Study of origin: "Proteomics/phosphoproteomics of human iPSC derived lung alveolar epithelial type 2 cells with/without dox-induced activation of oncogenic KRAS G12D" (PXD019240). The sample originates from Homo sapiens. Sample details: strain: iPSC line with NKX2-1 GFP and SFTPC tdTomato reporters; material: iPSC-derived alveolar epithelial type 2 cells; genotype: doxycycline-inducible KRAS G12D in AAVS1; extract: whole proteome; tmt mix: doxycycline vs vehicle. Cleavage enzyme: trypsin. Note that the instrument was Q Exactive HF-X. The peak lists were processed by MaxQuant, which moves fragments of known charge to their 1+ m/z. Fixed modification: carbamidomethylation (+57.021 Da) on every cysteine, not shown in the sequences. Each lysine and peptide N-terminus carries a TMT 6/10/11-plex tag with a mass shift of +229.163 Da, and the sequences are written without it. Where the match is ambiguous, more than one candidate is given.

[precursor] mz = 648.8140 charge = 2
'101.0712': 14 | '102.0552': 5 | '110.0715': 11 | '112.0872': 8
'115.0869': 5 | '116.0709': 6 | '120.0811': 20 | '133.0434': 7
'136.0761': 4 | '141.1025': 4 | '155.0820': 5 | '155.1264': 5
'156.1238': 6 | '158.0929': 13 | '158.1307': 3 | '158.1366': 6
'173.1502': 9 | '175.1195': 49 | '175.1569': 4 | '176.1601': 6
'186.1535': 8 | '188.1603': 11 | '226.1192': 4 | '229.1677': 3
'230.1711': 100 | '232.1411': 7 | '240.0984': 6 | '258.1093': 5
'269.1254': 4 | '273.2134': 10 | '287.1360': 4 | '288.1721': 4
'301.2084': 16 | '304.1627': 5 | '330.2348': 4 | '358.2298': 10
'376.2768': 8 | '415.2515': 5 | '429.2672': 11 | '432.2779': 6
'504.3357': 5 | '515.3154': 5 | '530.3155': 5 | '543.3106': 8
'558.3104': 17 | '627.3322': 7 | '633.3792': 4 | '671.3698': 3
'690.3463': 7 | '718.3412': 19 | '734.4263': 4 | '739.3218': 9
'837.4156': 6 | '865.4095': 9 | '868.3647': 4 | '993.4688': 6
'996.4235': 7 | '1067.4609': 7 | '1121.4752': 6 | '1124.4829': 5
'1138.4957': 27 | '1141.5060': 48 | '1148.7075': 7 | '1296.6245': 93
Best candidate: AQECFQER (prob. 0.99)
Modified residues: only the fixed ones; Elemental formula: C51[13C]4H86N15[15N]O18S; Calculated mass: 1295.6131 Da; Explained intensity: 60%; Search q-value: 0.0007; Protein match: Disintegrin and metalloproteinase domain-containing protein 17 (ADAM17, P78536); Species: Homo sapiens; Neutral mass: 1295.613 Da; Residues whose order the peaks leave open: none
Peaks accounted for:
'101.0712': 14 imm. Q | '102.0552': 5 imm. E | '110.0715': 11 unknown | '112.0872': 8 imm. R-NH3
'115.0869': 5 unknown | '116.0709': 6 unknown | '120.0811': 20 imm. F | '133.0434': 7 imm. C(cam)
'136.0761': 4 unknown | '141.1025': 4 unknown | '155.0820': 5 unknown | '155.1264': 5 unknown
'156.1238': 6 unknown | '158.0929': 13 y1-NH3 | '158.1307': 3 unknown | '158.1366': 6 unknown
'173.1502': 9 unknown | '175.1195': 49 y1 | '175.1569': 4 unknown | '176.1601': 6 unknown
'186.1535': 8 unknown | '188.1603': 11 unknown | '226.1192': 4 unknown | '229.1677': 3 unknown
'230.1711': 100 tag ion | '232.1411': 7 unknown | '240.0984': 6 unknown | '258.1093': 5 unknown
'269.1254': 4 unknown | '273.2134': 10 a1 | '287.1360': 4 y2-NH3 | '288.1721': 4 unknown
'301.2084': 16 b1 | '304.1627': 5 y2 | '330.2348': 4 unknown | '358.2298': 10 unknown
'376.2768': 8 unknown | '415.2515': 5 unknown | '429.2672': 11 b2 | '432.2779': 6 unknown
'504.3357': 5 unknown | '515.3154': 5 unknown | '530.3155': 5 a3 | '543.3106': 8 unknown
'558.3104': 17 b3 | '627.3322': 7 unknown | '633.3792': 4 unknown | '671.3698': 3 unknown
'690.3463': 7 a4 | '718.3412': 19 b4 | '734.4263': 4 unknown | '739.3218': 9 y5
'837.4156': 6 a5 | '865.4095': 9 b5 | '868.3647': 4 y6 | '993.4688': 6 b6
'996.4235': 7 y7 | '1067.4609': 7 unknown | '1121.4752': 6 unknown | '1124.4829': 5 unknown
'1138.4957': 27 unknown | '1141.5060': 48 unknown | '1148.7075': 7 unknown | '1296.6245': 93 prec